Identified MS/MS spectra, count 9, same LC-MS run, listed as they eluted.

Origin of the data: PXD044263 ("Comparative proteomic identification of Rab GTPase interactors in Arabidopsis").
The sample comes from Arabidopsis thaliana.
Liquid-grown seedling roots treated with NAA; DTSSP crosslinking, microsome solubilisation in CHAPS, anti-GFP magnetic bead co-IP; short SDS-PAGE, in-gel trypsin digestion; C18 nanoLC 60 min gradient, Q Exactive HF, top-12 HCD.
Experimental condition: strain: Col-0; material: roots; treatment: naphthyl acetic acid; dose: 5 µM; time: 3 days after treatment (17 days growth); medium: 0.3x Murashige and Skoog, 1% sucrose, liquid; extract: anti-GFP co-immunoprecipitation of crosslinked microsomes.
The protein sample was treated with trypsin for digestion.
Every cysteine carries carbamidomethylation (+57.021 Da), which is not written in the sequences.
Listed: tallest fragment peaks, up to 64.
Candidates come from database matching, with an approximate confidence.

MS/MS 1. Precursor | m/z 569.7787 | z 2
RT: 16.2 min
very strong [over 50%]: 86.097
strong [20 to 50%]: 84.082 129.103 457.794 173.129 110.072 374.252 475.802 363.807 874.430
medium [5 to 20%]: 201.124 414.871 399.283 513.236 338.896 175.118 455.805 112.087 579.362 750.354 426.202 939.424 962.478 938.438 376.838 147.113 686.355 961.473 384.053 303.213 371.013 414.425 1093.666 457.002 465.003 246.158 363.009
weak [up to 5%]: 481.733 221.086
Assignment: LSSTNM(ox)DARK, 99%
Monoisotopic mass: 1137.5448 Da | Precursor mass error: -1.7 ppm | Order not fixed by the main ion series: N5-D7
Annotated peaks: [(84.082, "immonium K-17"), (86.097, "immonium L/I"), (112.087, "immonium R-17"), (129.103, "y1-18"), (147.113, "y1"), (173.129, "a2"), (201.124, "b2"), (303.213, "y2"), (374.252, "y3"), (426.202, "y7^2+"), (513.236, "y9^2+"), (686.355, "y6-64"), (750.354, "y6"), (874.430, "y8-64"), (938.438, "y8"), (961.473, "y9-64"), (962.478, "y9-64 M+1")]

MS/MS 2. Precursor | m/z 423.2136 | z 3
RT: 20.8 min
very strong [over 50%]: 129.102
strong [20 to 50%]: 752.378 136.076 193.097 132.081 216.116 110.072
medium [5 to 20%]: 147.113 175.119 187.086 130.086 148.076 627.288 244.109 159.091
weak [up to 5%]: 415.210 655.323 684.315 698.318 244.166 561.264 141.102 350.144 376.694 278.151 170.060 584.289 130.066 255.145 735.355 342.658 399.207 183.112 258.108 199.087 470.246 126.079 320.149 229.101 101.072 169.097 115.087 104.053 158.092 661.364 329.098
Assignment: GWGSKPANASHR, 98%
Monoisotopic mass: 1266.6218 Da | Precursor mass error: -2.2 ppm | Order not fixed by the main ion series: G1-W2, G3-K5, S10-H11
Annotated peaks: [(110.072, "immonium H"), (158.092, "y1-17"), (159.091, "immonium W"), (175.119, "y1"), (216.116, "a2"), (244.109, "b2"), (376.694, "y7^2+"), (399.207, "y3"), (470.246, "y4"), (584.289, "y5"), (655.323, "y6"), (735.355, "y7-17"), (752.378, "y7")]

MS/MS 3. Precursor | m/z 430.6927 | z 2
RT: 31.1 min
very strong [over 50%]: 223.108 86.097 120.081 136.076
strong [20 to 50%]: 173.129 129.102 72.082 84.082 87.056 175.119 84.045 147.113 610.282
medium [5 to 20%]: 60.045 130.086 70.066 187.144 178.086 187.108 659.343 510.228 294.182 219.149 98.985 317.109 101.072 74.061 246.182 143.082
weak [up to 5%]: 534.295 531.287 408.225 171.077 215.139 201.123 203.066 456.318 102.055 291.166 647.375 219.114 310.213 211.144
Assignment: SYSDNFK, 98%
Monoisotopic mass: 859.3712 Da | Precursor mass error: -0.4 ppm | Order not fixed by the main ion series: S1-Y2, S3-D4
Annotated peaks: [(60.045, "a1"), (84.082, "immonium K-17"), (87.056, "immonium N"), (120.081, "immonium F"), (129.102, "y1-18"), (130.086, "y1-17"), (136.076, "immonium Y"), (147.113, "y1"), (223.108, "a2"), (294.182, "y2"), (317.109, "internal SDN"), (408.225, "y3"), (610.282, "y5")]

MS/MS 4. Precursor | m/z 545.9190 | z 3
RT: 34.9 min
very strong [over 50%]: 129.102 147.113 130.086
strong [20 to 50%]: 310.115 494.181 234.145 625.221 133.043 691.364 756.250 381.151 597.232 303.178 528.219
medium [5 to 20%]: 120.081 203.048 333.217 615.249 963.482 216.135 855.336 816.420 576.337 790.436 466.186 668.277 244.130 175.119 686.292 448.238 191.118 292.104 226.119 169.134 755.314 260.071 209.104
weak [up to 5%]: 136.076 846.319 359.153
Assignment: DGHAFSACVDKDSVK, 99%
Monoisotopic mass: 1634.7359 Da | Precursor mass error: -0.4 ppm | Order not fixed by the main ion series: D1-H3, S13-V14
Annotated peaks: [(120.081, "immonium F"), (129.102, "y1-18"), (130.086, "y1-17"), (133.043, "immonium C(cam)"), (147.113, "y1"), (209.104, "internal HA"), (216.135, "internal DK-28"), (244.130, "internal DK"), (292.104, "b3-18"), (310.115, "b3"), (333.217, "y3"), (381.151, "b4"), (448.238, "y4"), (528.219, "b5"), (576.337, "y5"), (597.232, "b6-18"), (615.249, "b6"), (668.277, "b7-18"), (686.292, "b7"), (691.364, "y6"), (790.436, "y7"), (846.319, "b8")]

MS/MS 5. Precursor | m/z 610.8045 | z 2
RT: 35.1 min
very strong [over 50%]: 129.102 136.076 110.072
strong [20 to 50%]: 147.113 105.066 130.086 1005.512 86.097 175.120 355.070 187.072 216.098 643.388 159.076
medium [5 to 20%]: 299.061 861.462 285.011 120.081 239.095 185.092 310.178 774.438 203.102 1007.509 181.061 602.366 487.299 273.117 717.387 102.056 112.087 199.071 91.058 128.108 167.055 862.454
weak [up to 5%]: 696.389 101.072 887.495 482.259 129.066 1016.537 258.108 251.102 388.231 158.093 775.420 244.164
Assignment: SQGSSMGVVVNR, 99%
Monoisotopic mass: 1219.5979 Da | Precursor mass error: -2.8 ppm | Order not fixed by the main ion series: S1-Q2, G7-V8, V10-N11
Annotated peaks: [(101.072, "immonium Q"), (112.087, "immonium R-17"), (158.093, "y1-17"), (175.120, "y1"), (199.071, "b2-17"), (216.098, "b2"), (273.117, "b3"), (388.231, "y3"), (487.299, "y4"), (643.388, "y6"), (774.438, "y7"), (861.462, "y8"), (1005.512, "y10")]

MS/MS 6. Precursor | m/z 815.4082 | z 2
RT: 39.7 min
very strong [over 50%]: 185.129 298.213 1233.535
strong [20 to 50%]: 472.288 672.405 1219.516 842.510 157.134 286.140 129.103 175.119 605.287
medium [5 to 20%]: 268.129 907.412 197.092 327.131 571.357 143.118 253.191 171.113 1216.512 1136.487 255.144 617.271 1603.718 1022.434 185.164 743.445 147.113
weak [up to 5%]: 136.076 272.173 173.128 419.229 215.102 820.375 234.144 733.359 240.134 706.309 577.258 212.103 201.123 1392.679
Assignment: ALLVPNDSSQGENASK, 99%
Monoisotopic mass: 1628.8006 Da | Precursor mass error: +0.8 ppm | Order not fixed by the main ion series: A1-L2, S9-Q10, G11-E12, N13-A14
Annotated peaks: [(129.103, "y1-18"), (147.113, "y1"), (157.134, "a2"), (185.129, "b2"), (212.103, "internal PN"), (234.144, "y2"), (298.213, "b3"), (327.131, "internal PND"), (419.229, "y4"), (605.287, "y6"), (617.271, "y12^2+"), (820.375, "y8"), (907.412, "y9"), (1022.434, "y10"), (1136.487, "y11"), (1216.512, "y12-17"), (1233.535, "y12")]

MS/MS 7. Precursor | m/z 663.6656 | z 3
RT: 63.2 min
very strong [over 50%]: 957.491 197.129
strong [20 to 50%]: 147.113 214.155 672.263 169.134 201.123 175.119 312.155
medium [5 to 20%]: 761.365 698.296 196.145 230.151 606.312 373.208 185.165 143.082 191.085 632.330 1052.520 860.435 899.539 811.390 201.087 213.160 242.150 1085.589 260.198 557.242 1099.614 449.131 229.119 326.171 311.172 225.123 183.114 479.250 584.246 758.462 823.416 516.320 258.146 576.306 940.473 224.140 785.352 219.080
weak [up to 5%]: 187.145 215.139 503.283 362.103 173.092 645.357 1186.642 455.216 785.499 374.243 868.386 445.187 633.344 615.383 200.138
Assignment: QLSMDDLTKPVEEENIK, 99%
Monoisotopic mass: 1987.9772 Da | Precursor mass error: -1.1 ppm | Order not fixed by the main ion series: Q1-L2, S3-L7
Annotated peaks: [(147.113, "y1"), (169.134, "internal PV-28"), (183.114, "internal LS-18"), (187.145, "internal LT-28"), (191.085, "internal SM-28"), (197.129, "internal PV"), (201.123, "internal LS"), (214.155, "a2"), (215.139, "internal LT"), (219.080, "internal SM"), (224.140, "b2-18"), (225.123, "b2-17"), (229.119, "internal DL"), (230.151, "internal TK"), (242.150, "b2"), (260.198, "y2"), (311.172, "b3-18"), (312.155, "b3-17"), (326.171, "internal PVE"), (362.103, "internal MDD"), (374.243, "y3"), (449.131, "internal SMDD"), (455.216, "internal PVEE"), (479.250, "y8^2+"), (503.283, "y4"), (557.242, "b5-18"), (606.312, "b11-17^2+"), (632.330, "y5"), (672.263, "b6-18"), (698.296, "internal PVEEEN"), (761.365, "y6"), (785.352, "b7-18"), (860.435, "y7"), (940.473, "y8-17"), (957.491, "y8"), (1085.589, "y9"), (1186.642, "y10")]

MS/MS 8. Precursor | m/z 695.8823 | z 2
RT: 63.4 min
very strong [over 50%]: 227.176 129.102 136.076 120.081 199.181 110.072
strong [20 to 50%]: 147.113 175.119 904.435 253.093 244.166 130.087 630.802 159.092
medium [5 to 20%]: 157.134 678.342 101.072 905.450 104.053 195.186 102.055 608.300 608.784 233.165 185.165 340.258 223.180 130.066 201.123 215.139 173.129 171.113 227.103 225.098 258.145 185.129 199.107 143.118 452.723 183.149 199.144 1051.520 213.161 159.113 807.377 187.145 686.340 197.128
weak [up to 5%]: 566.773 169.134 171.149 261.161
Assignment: LLLFPEGTTTNGK, 99%
Monoisotopic mass: 1389.7504 Da | Precursor mass error: -0.2 ppm | Order not fixed by the main ion series: G7-G12
Annotated peaks: [(102.055, "immonium E"), (120.081, "immonium F"), (129.102, "y1-18"), (130.087, "y1-17"), (147.113, "y1"), (199.181, "a2"), (227.176, "b2"), (340.258, "b3"), (452.723, "y9^2+"), (678.342, "y7"), (807.377, "y8"), (904.435, "y9"), (1051.520, "y10")]

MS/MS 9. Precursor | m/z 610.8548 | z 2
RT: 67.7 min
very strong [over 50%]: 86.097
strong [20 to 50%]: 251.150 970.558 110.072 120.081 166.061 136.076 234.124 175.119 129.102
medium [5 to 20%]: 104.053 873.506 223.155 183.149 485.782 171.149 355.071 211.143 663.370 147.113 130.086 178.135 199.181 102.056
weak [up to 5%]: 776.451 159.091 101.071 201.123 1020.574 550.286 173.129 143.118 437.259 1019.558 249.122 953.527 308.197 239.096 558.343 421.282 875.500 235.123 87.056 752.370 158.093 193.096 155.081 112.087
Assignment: LHPPLIMLMR, 99%
Monoisotopic mass: 1219.6933 Da | Precursor mass error: +1.4 ppm | Order not fixed by the main ion series: L1-H2, M7-M9
Annotated peaks: [(86.097, "immonium L/I"), (104.053, "immonium M"), (110.072, "immonium H"), (112.087, "immonium R-17"), (158.093, "y1-17"), (175.119, "y1"), (183.149, "internal PL-28"), (211.143, "internal PL"), (223.155, "a2"), (251.150, "b2"), (308.197, "internal PPL"), (421.282, "internal PPLI"), (437.259, "y7^2+"), (485.782, "y8^2+"), (550.286, "y4"), (558.343, "b5"), (663.370, "y5"), (776.451, "y6"), (873.506, "y7"), (953.527, "y8-17"), (970.558, "y8")]